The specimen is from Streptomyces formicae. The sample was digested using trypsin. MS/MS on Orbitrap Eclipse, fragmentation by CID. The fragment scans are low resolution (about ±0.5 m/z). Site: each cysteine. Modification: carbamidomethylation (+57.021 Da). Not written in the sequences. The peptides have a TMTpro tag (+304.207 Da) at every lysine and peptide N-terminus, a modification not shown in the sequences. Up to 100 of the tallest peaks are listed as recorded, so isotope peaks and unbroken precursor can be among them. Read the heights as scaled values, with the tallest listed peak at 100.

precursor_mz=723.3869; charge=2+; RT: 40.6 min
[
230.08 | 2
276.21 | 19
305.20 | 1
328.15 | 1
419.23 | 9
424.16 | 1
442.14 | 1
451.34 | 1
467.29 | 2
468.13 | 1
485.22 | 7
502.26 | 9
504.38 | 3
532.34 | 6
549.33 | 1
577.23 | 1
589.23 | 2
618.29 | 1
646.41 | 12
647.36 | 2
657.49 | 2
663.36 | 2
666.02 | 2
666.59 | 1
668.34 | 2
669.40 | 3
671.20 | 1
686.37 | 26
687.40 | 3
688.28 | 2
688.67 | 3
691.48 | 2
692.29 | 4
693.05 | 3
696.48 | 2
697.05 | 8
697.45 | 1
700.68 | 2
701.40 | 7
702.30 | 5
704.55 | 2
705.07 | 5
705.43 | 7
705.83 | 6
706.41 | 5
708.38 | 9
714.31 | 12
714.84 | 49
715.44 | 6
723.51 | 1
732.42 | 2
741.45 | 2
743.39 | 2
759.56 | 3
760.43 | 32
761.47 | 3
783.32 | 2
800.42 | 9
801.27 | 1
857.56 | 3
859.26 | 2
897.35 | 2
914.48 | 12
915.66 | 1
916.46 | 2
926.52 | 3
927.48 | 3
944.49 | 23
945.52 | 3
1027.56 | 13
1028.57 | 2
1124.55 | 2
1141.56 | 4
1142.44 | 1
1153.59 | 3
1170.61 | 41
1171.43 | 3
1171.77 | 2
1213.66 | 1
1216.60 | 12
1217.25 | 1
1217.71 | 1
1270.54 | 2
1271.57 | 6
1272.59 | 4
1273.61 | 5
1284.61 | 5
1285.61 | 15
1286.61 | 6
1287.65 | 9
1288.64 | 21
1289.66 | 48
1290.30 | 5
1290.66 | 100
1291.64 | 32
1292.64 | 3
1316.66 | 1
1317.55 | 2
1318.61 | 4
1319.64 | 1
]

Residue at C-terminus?
Arginine (R)

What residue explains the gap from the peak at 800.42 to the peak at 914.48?
gap=114.06; residue=asparagine (N); residue mass=114.04

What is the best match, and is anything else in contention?
NLNNPSPETR
Confidence in the match: near certain
Next best: none

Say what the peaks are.
parent-H2O^2 714.84, b8 1170.61, b4 760.43, y6 686.37, b6 944.49, y2 276.21, y9 1027.56, y8 914.48, b3 646.41, b1 419.23, y7 800.42, y4 502.26, y4-NH3 485.22, b2 532.34, b9 1271.57, b9 M+1 1272.59, y6 M+1 687.40, y6-NH3 669.40, b6-H2O 926.52, b8 M+1 1171.43, b4 M+1 761.47, a2 504.38, b5 857.56, b6 M+1 945.52, b8-NH3 1153.59, b4-NH3 743.39, y7-NH3 783.32, b3 M+1 647.36, a4 732.42, y9 M+1 1028.57, y8 M+1 915.66, y7 M+1 801.27

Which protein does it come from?
Putative serine protease (KY5_1493, A0A291Q463), residues 546 to 555.

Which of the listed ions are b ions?
b1, b2, b3, b4, b5, b6, b8 and b9.